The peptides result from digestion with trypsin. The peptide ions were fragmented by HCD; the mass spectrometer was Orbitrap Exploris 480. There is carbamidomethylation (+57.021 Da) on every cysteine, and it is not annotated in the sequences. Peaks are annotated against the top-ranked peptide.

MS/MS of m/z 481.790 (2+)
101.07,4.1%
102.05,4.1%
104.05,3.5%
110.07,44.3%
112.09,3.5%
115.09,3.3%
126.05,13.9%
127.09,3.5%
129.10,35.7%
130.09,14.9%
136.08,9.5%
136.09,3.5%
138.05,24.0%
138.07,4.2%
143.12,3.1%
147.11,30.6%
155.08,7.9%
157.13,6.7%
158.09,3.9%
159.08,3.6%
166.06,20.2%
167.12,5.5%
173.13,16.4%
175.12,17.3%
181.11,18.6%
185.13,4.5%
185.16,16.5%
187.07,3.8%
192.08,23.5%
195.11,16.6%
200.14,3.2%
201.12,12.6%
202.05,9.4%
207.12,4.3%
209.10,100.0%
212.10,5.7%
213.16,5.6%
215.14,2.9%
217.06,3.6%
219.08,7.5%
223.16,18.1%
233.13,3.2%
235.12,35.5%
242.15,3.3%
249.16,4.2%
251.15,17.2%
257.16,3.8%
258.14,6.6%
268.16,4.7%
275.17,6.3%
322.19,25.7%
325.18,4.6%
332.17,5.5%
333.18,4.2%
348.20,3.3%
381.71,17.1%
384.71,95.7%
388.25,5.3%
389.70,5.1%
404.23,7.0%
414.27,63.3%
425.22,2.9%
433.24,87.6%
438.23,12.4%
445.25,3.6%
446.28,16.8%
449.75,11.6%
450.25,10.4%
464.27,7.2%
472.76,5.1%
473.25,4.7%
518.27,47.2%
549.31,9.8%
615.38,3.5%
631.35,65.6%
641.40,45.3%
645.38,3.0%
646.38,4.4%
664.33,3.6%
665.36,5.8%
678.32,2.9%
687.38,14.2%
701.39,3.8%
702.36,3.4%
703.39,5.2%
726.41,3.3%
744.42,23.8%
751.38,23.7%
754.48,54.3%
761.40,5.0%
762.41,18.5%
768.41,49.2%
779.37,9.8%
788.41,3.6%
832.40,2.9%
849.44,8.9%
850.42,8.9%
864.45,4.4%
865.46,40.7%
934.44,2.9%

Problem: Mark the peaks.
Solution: 147.11 y1 +K, 414.27 y4 +PGL, 641.40 y7 +GAV, 754.48 y8 +L, 446.28 y9++ +H, 209.10 b2 +AH, 322.19 b3 +L, 450.25 b5 +GA, 549.31 b6 +V, 703.39 b8 +PG, 129.10 y1-H2O, 130.09 y1-NH3, 181.11 a2, 242.15 LGA internal, 268.16 AVP internal, 325.18 GAVP internal, 110.07 imm H

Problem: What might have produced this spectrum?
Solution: AHLGAVPGLK
Probability correct: 0.99